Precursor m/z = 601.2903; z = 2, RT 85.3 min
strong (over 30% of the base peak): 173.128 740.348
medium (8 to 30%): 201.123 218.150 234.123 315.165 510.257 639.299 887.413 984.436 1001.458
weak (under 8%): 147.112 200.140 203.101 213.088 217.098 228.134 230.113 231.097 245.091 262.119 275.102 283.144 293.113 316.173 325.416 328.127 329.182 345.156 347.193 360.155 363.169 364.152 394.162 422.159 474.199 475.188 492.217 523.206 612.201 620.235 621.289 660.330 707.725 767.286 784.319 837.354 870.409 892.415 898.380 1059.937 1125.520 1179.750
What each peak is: 147.112 y1 | 173.128 a2 | 200.140 y2-H2O | 201.123 b2 | 203.101 int(TE-CO) | 213.088 int(TE-H2O) | 218.150 y2 | 228.134 int(LN) | 231.097 int(TE) | 234.123 int(NF-CO) | 262.119 int(NF) | 275.102 int(EY-H2O) | 293.113 int(EY) | 315.165 b3 | 329.182 y3-H2O | 345.156 int(NFT-H2O) | 347.193 y3 | 363.169 int(NFT) | 364.152 int(YEA) | 394.162 int(TEY) | 422.159 int(EYE) | 510.257 y4 | 523.206 int(TEYE) | 621.289 y5-H2O | 639.299 y5 | 740.348 y6 | 887.413 y7 | 984.436 b8 | 1001.458 y8
Best hit: SLNFTEYEAK
How sure: 99%
Mods: none | Monoisotopic mass: 1200.5663 Da | Error: -0.2 ppm | Bond coverage: 8 of 9 | Protein: Leucine--tRNA ligase (leuS, Q6MQU3) | Species: Bdellovibrio bacteriovorus | Observed mass: 1200.566 Da | Residues the ladder does not order: S1-L2

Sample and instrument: Sample details: organism: Bdellovibrio bacteriovorus; material: cells; extract: whole cell extract; method: Q Exactive, HCD, 120 min gradient. The peptides result from digestion with trypsin. Fragment ions were generated by HCD.